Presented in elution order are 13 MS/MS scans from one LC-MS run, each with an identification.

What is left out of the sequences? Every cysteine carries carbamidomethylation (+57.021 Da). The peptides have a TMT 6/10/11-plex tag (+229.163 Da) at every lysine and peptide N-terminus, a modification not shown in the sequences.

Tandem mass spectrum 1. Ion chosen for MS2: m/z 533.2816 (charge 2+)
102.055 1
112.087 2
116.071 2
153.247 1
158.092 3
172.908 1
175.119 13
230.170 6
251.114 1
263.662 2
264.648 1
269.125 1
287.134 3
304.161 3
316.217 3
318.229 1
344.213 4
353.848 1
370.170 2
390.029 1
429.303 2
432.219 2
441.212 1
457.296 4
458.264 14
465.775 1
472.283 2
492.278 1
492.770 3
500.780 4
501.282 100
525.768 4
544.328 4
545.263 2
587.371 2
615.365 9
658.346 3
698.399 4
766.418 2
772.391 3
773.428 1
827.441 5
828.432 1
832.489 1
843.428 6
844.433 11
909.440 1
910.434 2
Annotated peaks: 175.119: y1; 304.161: y2; 344.213: b1; 457.296: b2; 544.328: b3; 615.365: b4; 158.092: y1-NH3; 287.134: y2-NH3; 545.263: y5-CH4SO; 658.346: y6-CH4SO; 698.399: b5-CH4SO; 827.441: b6-CH4SO; 316.217: a1; 429.303: a2; 587.371: a4; 501.282: prec-CH4SO++; 102.055: immonium E; 112.087: immonium R-NH3; 230.170: intact tag
Proposed peptides:
1. NISAM(ox)ER, 99%

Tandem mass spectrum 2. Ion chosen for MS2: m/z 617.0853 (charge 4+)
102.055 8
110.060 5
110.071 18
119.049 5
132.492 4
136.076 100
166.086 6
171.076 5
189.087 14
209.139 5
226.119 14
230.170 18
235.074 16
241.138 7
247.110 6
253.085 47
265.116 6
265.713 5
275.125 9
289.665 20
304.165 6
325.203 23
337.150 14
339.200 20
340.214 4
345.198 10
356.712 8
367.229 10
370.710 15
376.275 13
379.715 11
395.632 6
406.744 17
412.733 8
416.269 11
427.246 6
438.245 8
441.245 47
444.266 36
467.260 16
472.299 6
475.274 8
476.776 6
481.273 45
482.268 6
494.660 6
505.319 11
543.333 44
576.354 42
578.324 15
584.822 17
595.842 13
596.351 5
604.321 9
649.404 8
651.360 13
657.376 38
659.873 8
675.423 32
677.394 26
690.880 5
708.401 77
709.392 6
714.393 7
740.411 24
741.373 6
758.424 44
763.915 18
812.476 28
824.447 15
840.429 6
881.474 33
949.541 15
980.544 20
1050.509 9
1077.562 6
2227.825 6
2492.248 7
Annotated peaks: 376.275: y1; 505.319: y2; 576.354: y3; 675.423: y4; 812.476: y5; 406.744: y5++; 949.541: y6; 475.274: y6++; 595.842: y8++; 659.873: y9++; 708.401: y10++; 345.198: b1; 444.266: b2; 543.333: b3; 657.376: b4; 758.424: b5; 651.360: y9-NH3++; 763.915: y11-H2O++; 740.411: b5-H2O; 416.269: a2; 226.119: int(PQ); 265.116: int(TY); 275.125: int(HH); 339.200: int(PQL); 467.260: int(PQLQ); 604.321: int(PQLQH); 102.055: immonium E; 110.071: immonium H; 136.076: immonium Y; 230.170: intact tag
Proposed peptides:
1. DVVNTYEPQLQHHVAEK, 99%

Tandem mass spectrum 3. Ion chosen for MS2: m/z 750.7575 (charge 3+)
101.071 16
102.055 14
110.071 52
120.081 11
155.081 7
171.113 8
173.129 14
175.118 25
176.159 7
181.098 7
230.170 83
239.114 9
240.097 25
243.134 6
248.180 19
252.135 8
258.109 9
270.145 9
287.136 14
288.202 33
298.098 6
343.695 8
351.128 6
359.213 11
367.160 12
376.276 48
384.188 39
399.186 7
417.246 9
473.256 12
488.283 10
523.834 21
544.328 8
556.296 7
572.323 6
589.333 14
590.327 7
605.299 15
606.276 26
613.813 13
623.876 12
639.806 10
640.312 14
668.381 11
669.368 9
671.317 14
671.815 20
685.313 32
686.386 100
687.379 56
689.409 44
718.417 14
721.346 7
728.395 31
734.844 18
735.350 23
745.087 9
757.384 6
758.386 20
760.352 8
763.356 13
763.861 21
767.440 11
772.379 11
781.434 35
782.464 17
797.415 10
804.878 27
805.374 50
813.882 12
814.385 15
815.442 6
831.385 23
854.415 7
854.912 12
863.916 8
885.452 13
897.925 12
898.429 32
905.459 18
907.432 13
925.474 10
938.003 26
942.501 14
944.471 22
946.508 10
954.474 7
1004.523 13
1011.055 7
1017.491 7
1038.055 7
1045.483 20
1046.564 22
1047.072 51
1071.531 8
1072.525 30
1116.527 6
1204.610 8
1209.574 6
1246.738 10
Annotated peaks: 376.276: y1; 689.409: y4; 523.834: y5++; 1246.738: y7; 623.876: y7++; 782.464: y10++; 359.213: b1; 473.256: b2; 572.323: b3; 758.386: b5; 905.459: b6; 1004.523: b7; 1204.610: b9; 781.434: b10++; 938.003: b13++; 544.328: a3; 745.087: prec-NH3+++; 102.055: immonium E; 120.081: immonium F; 230.170: intact tag
Proposed peptides:
1. ENVDAFVAEKPTDK, 99%
Probably mixed in: SCEPGALQHCVGTVSIEQQPTAELR (4+), giving 175.118: y1; 288.202: y2; 417.246: y3; 488.283: y4; 589.333: y5; 606.276: b3; 686.386: y6; 760.352: b5; 831.385: b6; 942.501: y8; 944.471: b7; 1072.525: b8

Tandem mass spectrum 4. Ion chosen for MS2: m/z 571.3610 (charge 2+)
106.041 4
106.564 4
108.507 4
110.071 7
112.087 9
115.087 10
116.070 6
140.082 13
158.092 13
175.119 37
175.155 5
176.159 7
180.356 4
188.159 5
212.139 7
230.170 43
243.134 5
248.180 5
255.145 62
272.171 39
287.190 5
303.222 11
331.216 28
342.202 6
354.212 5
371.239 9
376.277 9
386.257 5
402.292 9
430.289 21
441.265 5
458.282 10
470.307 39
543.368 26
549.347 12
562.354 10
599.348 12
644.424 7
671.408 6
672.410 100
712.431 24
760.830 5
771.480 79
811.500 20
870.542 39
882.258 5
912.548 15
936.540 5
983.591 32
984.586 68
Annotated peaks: 175.119: y1; 272.171: y2; 371.239: y3; 470.307: y4; 599.348: y5; 712.431: y6; 811.500: y7; 331.216: b1; 430.289: b2; 543.368: b3; 672.410: b4; 771.480: b5; 870.542: b6; 158.092: y1-NH3; 255.145: y2-NH3; 354.212: y3-NH3; 303.222: a1; 402.292: a2; 562.354: prec-H2O++; 243.134: int(LE); 342.202: int(VLE); 441.265: int(VLEV); 112.087: immonium R-NH3; 230.170: intact tag
Proposed peptides:
1. TVLEVVPR, 99%

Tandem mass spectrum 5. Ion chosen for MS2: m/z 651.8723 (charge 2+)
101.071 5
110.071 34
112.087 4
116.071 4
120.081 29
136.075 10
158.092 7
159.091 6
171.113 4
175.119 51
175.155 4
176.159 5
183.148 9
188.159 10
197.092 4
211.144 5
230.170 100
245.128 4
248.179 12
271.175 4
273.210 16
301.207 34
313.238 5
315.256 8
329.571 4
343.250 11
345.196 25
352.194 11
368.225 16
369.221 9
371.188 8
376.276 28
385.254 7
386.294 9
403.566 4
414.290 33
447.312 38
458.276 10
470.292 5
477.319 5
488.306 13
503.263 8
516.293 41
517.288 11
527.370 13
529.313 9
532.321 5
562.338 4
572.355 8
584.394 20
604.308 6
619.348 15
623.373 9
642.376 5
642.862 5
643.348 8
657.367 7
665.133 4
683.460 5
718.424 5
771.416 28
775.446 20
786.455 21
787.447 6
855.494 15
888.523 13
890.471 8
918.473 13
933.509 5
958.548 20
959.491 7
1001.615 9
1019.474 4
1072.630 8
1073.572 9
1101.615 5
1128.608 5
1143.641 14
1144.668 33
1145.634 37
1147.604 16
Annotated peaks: 175.119: y1; 385.254: y3; 532.321: y4; 958.548: y8; 345.196: b1; 458.276: b2; 529.313: b3; 657.367: b4; 771.416: b5; 918.473: b6; 1128.608: b8; 158.092: y1-NH3; 271.175: y2-NH3; 368.225: y3-NH3; 642.862: prec-H2O++; 643.348: prec-NH3++; 101.071: immonium Q; 112.087: immonium R-NH3; 120.081: immonium F; 230.170: intact tag
Proposed peptides:
1. DIAQNFPIR, 99%

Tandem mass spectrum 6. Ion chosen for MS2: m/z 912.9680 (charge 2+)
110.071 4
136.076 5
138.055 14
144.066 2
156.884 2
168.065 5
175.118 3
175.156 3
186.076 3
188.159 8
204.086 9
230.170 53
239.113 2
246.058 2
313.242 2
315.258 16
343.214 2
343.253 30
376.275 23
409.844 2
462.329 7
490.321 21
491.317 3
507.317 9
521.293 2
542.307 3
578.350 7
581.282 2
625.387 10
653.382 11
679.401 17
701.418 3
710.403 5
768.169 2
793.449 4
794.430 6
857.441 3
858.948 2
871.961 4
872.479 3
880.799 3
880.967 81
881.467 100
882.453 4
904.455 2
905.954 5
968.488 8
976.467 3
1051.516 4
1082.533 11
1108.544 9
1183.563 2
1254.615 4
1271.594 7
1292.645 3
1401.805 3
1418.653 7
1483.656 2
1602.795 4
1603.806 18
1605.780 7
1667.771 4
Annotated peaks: 376.275: y1; 507.317: y2; 578.350: y3; 679.401: y4; 794.430: y5; 881.467: y6; 968.488: y7; 343.253: b1; 490.321: b2; 653.382: b3; 710.403: b4; 857.441: b5; 1108.544: y9-CH4SO; 1082.533: b8-CH4SO; 1254.615: b10-CH4SO; 315.258: a1; 462.329: a2; 625.387: a3; 880.967: prec-CH4SO++; 904.455: prec-NH3++; 136.076: immonium Y; 230.170: intact tag
Proposed peptides:
1. LFYGM(ox)SSDTAMK, 99%

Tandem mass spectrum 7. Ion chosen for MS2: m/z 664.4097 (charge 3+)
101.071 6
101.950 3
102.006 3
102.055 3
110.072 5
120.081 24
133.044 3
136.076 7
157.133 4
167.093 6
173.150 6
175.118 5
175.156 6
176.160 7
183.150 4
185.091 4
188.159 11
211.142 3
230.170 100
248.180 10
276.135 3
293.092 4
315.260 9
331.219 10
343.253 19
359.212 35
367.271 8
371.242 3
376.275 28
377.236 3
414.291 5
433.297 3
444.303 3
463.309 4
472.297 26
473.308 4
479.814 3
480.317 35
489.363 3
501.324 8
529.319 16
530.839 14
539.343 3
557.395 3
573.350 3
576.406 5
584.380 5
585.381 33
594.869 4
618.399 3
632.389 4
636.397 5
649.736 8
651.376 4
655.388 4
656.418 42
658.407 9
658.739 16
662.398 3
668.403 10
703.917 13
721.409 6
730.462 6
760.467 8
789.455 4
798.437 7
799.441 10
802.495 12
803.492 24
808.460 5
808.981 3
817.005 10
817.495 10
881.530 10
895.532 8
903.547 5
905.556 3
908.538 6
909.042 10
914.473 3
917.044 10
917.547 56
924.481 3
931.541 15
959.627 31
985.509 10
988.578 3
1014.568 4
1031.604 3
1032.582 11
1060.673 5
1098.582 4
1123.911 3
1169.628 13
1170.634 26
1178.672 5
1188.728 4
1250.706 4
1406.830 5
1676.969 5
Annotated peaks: 376.275: y1; 367.271: y2++; 959.627: y4; 480.317: y4++; 1060.673: y5; 530.839: y5++; 1188.728: y6; 594.869: y6++; 668.403: y7++; 1406.830: y8; 703.917: y8++; 760.467: y9++; 817.005: y10++; 359.212: b1; 472.297: b2; 585.381: b3; 656.418: b4; 803.492: b5; 931.541: b6; 1032.582: b7; 1014.568: b7-H2O; 331.219: a1; 444.303: a2; 903.547: a6; 658.407: prec-H2O+++; 658.739: prec-NH3+++; 276.135: int(FQ); 101.071: immonium Q; 102.055: immonium E; 120.081: immonium F; 230.170: intact tag
Proposed peptides:
1. ELLAFQTPEKK, 99%

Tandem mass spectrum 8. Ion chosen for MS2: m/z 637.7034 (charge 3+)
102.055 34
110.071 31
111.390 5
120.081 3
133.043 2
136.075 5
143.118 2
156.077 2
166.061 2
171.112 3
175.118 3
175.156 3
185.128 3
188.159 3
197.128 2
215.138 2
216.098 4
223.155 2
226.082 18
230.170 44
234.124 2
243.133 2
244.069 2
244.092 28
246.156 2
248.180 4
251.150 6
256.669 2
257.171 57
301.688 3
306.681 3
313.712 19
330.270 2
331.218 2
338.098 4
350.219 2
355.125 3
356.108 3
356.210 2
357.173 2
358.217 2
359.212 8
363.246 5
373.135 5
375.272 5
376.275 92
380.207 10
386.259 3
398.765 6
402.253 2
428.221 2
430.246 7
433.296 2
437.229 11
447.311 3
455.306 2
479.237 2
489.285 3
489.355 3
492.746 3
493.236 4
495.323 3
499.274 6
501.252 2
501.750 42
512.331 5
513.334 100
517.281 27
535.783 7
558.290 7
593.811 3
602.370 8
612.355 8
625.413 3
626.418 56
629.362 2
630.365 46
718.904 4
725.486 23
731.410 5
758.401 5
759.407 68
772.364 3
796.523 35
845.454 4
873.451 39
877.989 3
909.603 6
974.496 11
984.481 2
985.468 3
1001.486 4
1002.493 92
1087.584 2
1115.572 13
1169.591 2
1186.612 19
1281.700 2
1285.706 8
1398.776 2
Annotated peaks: 376.275: y1; 513.334: y2; 257.171: y2++; 626.418: y3; 313.712: y3++; 725.486: y4; 363.246: y4++; 796.523: y5; 398.765: y5++; 909.603: y6; 455.306: y6++; 359.212: b1; 430.246: b2; 517.281: b3; 630.365: b4; 759.407: b5; 873.451: b6; 1002.493: b7; 1115.572: b8; 1186.612: b9; 1398.776: b11; 495.323: y2-H2O; 499.274: b3-H2O; 612.355: b4-H2O; 984.481: b7-H2O; 985.468: b7-NH3; 1169.591: b9-NH3; 331.218: a1; 402.253: a2; 489.285: a3; 602.370: a4; 731.410: a5; 845.454: a6; 974.496: a7; 1087.584: a8; 143.118: int(AV-CO); 171.112: int(AV); 185.128: int(IA); 215.138: int(IE-CO); 216.098: int(EN-CO); 223.155: int(LH-CO); 226.082: int(EN-H2O); 243.133: int(IE); 244.092: int(EN); 251.150: int(LH); 350.219: int(VLH); 355.125: int(ENE-H2O); 373.135: int(ENE); 102.055: immonium E; 110.071: immonium H; 230.170: intact tag
Proposed peptides:
1. EASIENEIAVLHK, 99%

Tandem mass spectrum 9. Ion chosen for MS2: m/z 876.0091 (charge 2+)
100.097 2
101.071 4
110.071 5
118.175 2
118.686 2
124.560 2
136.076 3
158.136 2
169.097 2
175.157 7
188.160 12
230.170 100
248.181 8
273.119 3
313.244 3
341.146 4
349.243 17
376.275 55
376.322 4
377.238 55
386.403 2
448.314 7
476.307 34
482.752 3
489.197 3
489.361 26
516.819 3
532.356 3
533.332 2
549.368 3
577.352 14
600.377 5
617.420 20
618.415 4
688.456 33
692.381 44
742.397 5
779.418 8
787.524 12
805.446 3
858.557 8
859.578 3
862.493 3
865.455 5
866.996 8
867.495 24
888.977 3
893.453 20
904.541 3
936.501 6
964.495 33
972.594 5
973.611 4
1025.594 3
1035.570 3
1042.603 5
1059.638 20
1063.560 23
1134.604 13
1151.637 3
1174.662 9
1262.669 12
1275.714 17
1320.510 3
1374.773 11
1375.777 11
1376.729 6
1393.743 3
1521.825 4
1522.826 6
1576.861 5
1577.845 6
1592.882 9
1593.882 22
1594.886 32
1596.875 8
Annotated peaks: 376.275: y1; 489.361: y2; 617.420: y3; 688.456: y4; 787.524: y5; 858.557: y6; 972.594: y7; 1059.638: y8; 1174.662: y9; 1275.714: y10; 1374.773: y11; 377.238: b1; 476.307: b2; 577.352: b3; 692.381: b4; 779.418: b5; 893.453: b6; 964.495: b7; 1063.560: b8; 1134.604: b9; 1262.669: b10; 1042.603: y8-NH3; 349.243: a1; 448.314: a2; 549.368: a3; 936.501: a7; 1035.570: a8; 866.996: prec-H2O++; 867.495: prec-NH3++; 273.119: int(SNA); 101.071: immonium Q; 230.170: intact tag; 1375.777: y11 M+1
Proposed peptides:
1. FVTDSNAVAQLK, 99%

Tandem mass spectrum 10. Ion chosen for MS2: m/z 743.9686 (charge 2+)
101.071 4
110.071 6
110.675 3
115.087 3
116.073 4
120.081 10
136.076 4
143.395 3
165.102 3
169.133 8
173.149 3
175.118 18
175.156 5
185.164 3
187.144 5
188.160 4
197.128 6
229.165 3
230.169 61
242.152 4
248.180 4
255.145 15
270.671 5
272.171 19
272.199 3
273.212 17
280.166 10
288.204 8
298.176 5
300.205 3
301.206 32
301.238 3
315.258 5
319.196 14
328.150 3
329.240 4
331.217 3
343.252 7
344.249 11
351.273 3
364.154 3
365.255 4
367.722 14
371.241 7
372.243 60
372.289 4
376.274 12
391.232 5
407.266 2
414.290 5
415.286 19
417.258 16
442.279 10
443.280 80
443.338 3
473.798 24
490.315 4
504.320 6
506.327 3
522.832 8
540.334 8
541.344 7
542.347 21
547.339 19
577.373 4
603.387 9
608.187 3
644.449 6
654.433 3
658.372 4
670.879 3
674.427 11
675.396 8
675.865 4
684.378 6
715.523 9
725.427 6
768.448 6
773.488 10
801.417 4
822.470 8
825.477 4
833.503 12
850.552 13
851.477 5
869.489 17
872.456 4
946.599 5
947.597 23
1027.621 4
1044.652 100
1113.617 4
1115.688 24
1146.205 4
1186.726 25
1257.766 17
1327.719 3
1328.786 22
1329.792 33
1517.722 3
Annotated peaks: 175.118: y1; 272.171: y2; 371.241: y3; 442.279: y4; 541.344: y5; 654.433: y6; 850.552: y8; 947.597: y9; 1044.652: y10; 522.832: y10++; 1115.688: y11; 1186.726: y12; 301.206: b1; 372.243: b2; 443.280: b3; 540.334: b4; 833.503: b7; 946.599: b8; 255.145: y2-NH3; 1027.621: y10-NH3; 273.212: a1; 344.249: a2; 415.286: a3; 169.133: int(PV-CO); 197.128: int(PV); 391.232: int(PPPV); 407.266: int(PPVL); 504.320: int(PPPVL); 577.373: int(PPVLVA); 603.387: int(PPPVLV); 230.169: intact tag
Proposed peptides:
1. AAAPPPVLVAVPR, 99%
Probably mixed in: IAQPETPVTLQFQGNK (3+), giving 376.274: y1; 414.290: b2; 490.315: y2; 542.347: b3; 547.339: y3; 675.396: y4; 768.448: b5; 822.470: y5; 869.489: b6

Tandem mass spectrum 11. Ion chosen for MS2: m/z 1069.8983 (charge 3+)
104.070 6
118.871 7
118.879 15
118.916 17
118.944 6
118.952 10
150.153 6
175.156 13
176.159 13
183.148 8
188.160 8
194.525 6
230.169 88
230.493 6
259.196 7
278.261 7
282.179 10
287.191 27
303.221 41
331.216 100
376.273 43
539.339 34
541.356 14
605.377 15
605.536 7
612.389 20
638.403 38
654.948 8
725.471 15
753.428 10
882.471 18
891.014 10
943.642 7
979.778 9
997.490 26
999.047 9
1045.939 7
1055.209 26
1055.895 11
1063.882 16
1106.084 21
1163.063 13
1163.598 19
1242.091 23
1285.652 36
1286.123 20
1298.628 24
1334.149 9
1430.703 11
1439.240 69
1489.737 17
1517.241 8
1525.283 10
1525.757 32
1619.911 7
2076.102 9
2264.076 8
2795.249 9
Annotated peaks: 376.273: y1; 539.339: y2; 638.403: y3; 753.428: y4; 882.471: y5; 997.490: y6; 1298.628: y9; 1163.063: y18++; 1242.091: y20++; 1334.149: y22++; 1439.240: y24++; 331.216: b1; 541.356: b3; 612.389: b4; 725.471: b5; 605.377: b10++; 891.014: b15++; 999.047: b17++; 1106.084: b19++; 1163.598: b20++; 1285.652: b22++; 1430.703: y24-NH3++; 303.221: a1; 1063.882: prec-H2O+++; 282.179: int(PIA); 230.169: intact tag
Proposed peptides:
1. TPIAIGTGIRPFPTEESVDDEDVYK, 99%

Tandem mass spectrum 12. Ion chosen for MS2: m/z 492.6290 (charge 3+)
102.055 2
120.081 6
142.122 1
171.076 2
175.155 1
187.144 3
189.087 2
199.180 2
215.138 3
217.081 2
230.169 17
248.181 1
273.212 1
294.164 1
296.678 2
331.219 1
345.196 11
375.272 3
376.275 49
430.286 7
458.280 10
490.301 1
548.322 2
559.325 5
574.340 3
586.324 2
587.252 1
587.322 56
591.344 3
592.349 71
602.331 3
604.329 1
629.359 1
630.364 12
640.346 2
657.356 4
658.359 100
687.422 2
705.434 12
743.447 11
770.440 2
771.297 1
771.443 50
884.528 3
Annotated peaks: 376.275: y1; 592.349: y3; 296.678: y3++; 705.434: y4; 345.196: b1; 458.280: b2; 587.322: b3; 658.359: b4; 771.443: b5; 884.528: b6; 574.340: y3-H2O; 687.422: y4-H2O; 640.346: b4-H2O; 430.286: a2; 559.325: a3; 630.364: a4; 743.447: a5; 187.144: int(IT-CO); 189.087: int(TD-CO); 215.138: int(IT); 217.081: int(TD); 102.055: immonium E; 230.169: intact tag
Proposed peptides:
1. DLEALITDK, 99%

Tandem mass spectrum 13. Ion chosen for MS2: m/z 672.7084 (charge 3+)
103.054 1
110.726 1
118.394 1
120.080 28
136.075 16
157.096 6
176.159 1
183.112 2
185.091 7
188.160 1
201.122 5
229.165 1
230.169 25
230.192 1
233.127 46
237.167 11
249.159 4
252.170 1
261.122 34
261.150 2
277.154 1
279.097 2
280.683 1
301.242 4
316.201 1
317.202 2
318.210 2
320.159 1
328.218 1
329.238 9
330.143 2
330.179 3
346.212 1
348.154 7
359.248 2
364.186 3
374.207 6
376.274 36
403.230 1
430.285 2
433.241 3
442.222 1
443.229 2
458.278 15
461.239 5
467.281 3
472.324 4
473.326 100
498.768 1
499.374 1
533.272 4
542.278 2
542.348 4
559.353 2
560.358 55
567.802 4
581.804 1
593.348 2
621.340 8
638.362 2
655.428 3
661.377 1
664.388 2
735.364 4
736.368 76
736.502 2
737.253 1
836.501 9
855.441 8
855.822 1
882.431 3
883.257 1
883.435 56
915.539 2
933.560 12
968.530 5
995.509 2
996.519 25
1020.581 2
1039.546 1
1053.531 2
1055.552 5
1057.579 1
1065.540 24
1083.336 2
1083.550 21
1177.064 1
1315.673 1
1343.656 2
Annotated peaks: 376.274: y1; 473.326: y2; 237.167: y2++; 560.358: y3; 280.683: y3++; 836.501: y5; 933.560: y6; 467.281: y6++; 1020.581: y7; 329.238: b1; 458.278: b2; 621.340: b3; 736.368: b4; 883.435: b5; 996.519: b6; 1083.550: b7; 1343.656: b9; 359.248: y1-NH3; 542.348: y3-H2O; 655.428: y4-H2O; 328.218: y4-H2O++; 915.539: y6-H2O; 1065.540: b7-H2O; 301.242: a1; 430.285: a2; 593.348: a3; 855.441: a5; 968.530: a6; 1055.552: a7; 1315.673: a9; 157.096: int(SP-CO); 183.112: int(LS-H2O); 185.091: int(SP); 201.122: int(LS); 233.127: int(PY-CO); 249.159: int(YL-CO); 261.122: int(PY); 277.154: int(YL); 279.097: int(YD); 330.143: int(SPY-H2O); 348.154: int(SPY); 364.186: int(YLS); 374.207: int(PYL); 461.239: int(LSPY); 120.080: immonium F; 136.075: immonium Y; 230.169: intact tag
Proposed peptides:
1. VEYDFLSPYLSPK, 99%

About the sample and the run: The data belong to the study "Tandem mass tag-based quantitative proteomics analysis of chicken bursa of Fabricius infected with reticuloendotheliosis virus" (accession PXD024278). organism=Gallus gallus. Experimental condition: strain: specific-pathogen-free chicken; material: bursa of Fabricius; fraction: 8. Digested with trypsin. Instrument: Q Exactive Plus; fragmentation: HCD.